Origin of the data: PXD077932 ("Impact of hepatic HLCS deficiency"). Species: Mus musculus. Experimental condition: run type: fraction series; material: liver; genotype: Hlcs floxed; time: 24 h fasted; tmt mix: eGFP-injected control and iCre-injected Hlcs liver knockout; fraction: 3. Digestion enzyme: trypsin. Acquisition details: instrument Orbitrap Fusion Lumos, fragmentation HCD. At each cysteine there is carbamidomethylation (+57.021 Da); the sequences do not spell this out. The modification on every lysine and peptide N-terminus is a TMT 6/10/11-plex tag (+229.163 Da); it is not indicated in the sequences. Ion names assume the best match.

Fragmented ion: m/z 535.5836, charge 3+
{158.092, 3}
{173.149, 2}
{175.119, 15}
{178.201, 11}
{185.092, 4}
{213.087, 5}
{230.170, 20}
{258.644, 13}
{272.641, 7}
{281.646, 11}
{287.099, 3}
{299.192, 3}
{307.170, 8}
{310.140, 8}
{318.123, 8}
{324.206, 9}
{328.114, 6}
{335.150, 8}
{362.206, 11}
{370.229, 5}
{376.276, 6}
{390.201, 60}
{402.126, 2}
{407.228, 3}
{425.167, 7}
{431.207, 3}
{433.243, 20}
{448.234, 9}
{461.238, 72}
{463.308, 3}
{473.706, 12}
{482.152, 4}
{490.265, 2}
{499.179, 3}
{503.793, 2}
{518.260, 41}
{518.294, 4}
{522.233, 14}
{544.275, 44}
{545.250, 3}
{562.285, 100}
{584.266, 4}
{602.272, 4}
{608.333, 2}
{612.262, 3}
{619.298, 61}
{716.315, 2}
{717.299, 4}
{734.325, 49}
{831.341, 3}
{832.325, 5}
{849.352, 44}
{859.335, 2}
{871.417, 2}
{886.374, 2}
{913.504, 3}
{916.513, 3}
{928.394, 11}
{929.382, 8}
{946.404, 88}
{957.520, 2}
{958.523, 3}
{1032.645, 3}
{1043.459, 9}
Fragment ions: y1-NH3 = 158.092; y1 = 175.119; int. PD-CO = 185.092; int. PD = 213.087; whole tag = 230.170; int. DGN = 287.099; int. PPD = 310.140; y2-NH3 = 318.123; int. PDD = 328.114; y2 = 335.150; a1 = 362.206; b1 = 390.201; int. DDGN = 402.126; int. PPDD = 425.167; y3-NH3 = 431.207; a2 = 433.243; y3 = 448.234; b2 = 461.238; y8++ = 473.706; int. PDDGN = 499.179; y9++ = 522.233; b3-H2O = 544.275; y4-NH3 = 545.250; b3 = 562.285; y5-NH3 = 602.272; int. PDDGNL = 612.262; y5 = 619.298; y6-H2O = 716.315; y6-NH3 = 717.299; y6 = 734.325; y7-H2O = 831.341; y7-NH3 = 832.325; y7 = 849.352; b6 = 871.417; y8-H2O = 928.394; y8-NH3 = 929.382; y8 = 946.404; b8 = 1043.459
Best match: CATPPDDGNLCR
Certainty: near certain
PTMs: only the fixed ones; Bonds covered: 11 of 11; Measured neutral mass: 1603.729 Da; Cleavage: one end was not made by the enzyme; Residues the ladder does not order: none